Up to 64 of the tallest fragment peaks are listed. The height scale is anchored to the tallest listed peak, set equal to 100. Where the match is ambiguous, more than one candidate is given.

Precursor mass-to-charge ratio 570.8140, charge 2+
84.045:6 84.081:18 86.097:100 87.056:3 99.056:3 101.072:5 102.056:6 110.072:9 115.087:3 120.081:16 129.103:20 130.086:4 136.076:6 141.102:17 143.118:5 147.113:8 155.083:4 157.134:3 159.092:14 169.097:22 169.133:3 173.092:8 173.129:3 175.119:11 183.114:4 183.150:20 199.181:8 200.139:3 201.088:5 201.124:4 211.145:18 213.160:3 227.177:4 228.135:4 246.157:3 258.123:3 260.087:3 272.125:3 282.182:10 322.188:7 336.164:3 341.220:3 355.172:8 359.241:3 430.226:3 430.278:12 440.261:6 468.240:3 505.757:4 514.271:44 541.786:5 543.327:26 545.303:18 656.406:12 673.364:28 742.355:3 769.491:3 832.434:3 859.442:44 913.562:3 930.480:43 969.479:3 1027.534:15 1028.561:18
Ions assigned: y1 +R (175.119); y2 +A (246.157); y3 +L (359.241); y4 +A (430.278); y5 +D (545.303); y6 +Q (673.364); y7 +W (859.442); y7^2 (430.226); y8 +A (930.480); y9 +P (1027.534); y9^2 (514.271); b2 +LP (211.145); b3 +A (282.182); y9-NH3^2 (505.757); a2 (183.150); int. PA-CO (141.102); int. PA (169.097); int. AW (258.123); immonium Q-NH3 (84.045); immonium L/I (86.097); immonium Q (101.072); immonium W (159.092)
Sequences that fit:
1) LPAWQDALAR (99%)
Modifications: none; Chemical formula: C52H81N15O14; Calculated mass: 1139.6087 Da; Intensity explained: 62%; Bond coverage: 9 of 9; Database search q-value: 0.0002; Neutral mass: 1139.613 Da; Stretches of unproven order: none

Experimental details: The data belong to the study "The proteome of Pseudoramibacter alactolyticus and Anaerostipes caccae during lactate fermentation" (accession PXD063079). Organisms in this study: Anaerostipes caccae and Pseudoramibacter alactolyticus. Proteomics of the chain-elongating bacteria Pseudoramibacter alactolyticus and Anaerostipes caccae grown on lactate with added acetate. For P. alactolyticus, the effect of leaving out acetate on the soluble proteome was also tested by comparing cultures grown on lactate with and without acetate. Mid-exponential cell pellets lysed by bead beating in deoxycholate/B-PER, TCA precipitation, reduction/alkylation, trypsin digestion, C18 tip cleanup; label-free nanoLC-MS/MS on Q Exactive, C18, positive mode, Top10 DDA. Digestion was done with trypsin. Acquisition details: instrument Q Exactive, fragmentation HCD.